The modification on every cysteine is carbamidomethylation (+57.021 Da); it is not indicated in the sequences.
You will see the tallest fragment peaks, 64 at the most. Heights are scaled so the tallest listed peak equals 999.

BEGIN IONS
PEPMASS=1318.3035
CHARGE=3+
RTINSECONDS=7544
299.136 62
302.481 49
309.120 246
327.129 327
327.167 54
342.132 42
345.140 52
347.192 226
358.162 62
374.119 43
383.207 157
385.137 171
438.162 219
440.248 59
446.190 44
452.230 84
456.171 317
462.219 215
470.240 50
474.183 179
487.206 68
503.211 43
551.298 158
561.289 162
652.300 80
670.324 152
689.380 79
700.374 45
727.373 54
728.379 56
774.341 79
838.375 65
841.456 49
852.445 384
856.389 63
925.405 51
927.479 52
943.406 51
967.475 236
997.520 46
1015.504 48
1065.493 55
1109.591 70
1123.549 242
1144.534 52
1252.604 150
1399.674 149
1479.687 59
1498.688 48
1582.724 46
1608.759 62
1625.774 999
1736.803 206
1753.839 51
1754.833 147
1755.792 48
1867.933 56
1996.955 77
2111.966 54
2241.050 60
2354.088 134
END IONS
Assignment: EGASEPVWSVTGLSSILEDEIQPEFEGVDYKVDAEK (prob. 0.90)
Modified residues: none | Elemental formula: C175H266N40O64 | Calculated mass: 3951.8790 Da | Precursor error: +2.5 ppm | Explained intensity: 65% | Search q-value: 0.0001 | Stretches of unproven order: E1-S4, P6-W8, V10-I21, P23-E24, G27-V28, A34-K36
Peaks accounted for: 327.13 b4-H2O, 345.14 b4, 347.19 y3, 358.16 int LED, 374.12 int EDE, 383.21 int PVW, 446.19 a5, 456.17 b5-H2O, 462.22 y4, 470.24 int PVWS, 474.18 b5, 487.21 int LEDE, 503.21 int PEFE, 561.29 y5, 652.30 b7-H2O, 689.38 y6, 838.38 b8-H2O, 852.45 y7, 856.39 b8, 925.41 b9-H2O, 943.41 b9, 967.48 y8, 1123.55 y10, 1252.60 y11, 1399.67 y12, 1608.76 y14-NH3, 1625.77 y14, 1736.80 y15-NH3, 1753.84 y15

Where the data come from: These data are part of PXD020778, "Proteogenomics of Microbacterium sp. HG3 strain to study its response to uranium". Sample from Microbacterium sp. Sample conditions: strain: HG3. Protease used: trypsin. MS used: Q Exactive HF.